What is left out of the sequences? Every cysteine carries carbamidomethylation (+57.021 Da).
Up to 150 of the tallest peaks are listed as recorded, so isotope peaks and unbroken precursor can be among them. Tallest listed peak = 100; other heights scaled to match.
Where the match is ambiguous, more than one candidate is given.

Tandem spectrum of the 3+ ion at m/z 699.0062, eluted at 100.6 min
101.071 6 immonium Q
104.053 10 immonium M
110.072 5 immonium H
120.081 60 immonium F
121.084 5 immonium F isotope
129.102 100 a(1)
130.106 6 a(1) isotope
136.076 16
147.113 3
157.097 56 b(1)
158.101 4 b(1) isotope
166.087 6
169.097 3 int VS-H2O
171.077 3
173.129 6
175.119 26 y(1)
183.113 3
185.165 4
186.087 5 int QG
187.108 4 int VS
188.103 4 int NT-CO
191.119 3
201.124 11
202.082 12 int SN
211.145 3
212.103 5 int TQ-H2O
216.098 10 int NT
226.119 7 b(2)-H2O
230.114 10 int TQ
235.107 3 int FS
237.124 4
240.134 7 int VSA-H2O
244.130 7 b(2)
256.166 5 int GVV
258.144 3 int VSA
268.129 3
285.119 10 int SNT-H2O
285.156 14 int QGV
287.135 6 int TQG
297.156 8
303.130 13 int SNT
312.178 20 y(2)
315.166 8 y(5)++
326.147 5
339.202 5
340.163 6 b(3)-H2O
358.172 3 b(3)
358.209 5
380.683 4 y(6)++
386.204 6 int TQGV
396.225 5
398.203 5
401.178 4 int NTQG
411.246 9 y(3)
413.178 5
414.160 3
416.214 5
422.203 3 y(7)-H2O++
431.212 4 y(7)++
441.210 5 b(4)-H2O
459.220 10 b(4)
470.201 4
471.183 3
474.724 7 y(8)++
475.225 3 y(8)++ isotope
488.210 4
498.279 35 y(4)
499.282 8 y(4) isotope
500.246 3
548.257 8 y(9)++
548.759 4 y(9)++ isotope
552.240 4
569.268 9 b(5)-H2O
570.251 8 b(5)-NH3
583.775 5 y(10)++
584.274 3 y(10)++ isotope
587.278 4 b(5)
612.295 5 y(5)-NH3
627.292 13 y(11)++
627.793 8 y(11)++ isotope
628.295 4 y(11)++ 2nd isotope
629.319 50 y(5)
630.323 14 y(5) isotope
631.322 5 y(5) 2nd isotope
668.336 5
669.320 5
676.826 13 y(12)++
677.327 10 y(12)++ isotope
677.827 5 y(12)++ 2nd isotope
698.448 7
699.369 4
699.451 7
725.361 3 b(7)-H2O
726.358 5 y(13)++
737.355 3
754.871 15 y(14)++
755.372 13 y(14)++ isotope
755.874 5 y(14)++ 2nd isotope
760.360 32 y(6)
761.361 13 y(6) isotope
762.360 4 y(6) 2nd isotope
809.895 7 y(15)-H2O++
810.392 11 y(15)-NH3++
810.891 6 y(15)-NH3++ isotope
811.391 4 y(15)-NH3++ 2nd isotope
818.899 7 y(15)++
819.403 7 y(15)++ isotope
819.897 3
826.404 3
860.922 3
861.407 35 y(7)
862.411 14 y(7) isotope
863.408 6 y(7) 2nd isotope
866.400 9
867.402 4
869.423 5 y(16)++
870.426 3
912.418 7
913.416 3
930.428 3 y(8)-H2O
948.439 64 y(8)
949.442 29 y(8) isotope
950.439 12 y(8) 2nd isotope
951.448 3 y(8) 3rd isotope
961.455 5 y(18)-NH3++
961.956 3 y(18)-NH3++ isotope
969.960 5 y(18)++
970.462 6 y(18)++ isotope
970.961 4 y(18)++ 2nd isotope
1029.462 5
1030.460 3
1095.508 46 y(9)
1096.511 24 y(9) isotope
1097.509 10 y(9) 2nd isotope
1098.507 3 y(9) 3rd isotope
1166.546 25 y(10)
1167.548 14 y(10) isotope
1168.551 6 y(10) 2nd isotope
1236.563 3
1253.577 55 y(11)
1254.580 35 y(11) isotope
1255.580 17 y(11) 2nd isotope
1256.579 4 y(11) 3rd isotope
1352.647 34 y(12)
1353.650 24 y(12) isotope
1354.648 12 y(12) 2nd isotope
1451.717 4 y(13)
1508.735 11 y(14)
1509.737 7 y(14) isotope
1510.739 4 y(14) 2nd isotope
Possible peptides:
1) (+43.01)-LSNTQGVVSAFSTMMSVHR | 0.99
Modified residues: carbamylation on the N-terminus; Chemical formula: C87H143N27O29S2; Precursor mass error: -0.9 ppm; Share of listed intensity explained: 87%; Backbone bonds with an ion: 18 of 18; Protein match: ATP synthase peripheral stalk subunit OSCP, mitochondrial (ATP5PO, P48047); Protein positions: 118-136; Species: Homo sapiens; Observed mass: 2093.997 Da; Order not shown by the fragments: none

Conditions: Sample from Homo sapiens. Conditions of this sample: material: kidney tissue; method: LC-MS/MS, Q Exactive HF. Protease: trypsin. MS2 fragmentation method: HCD.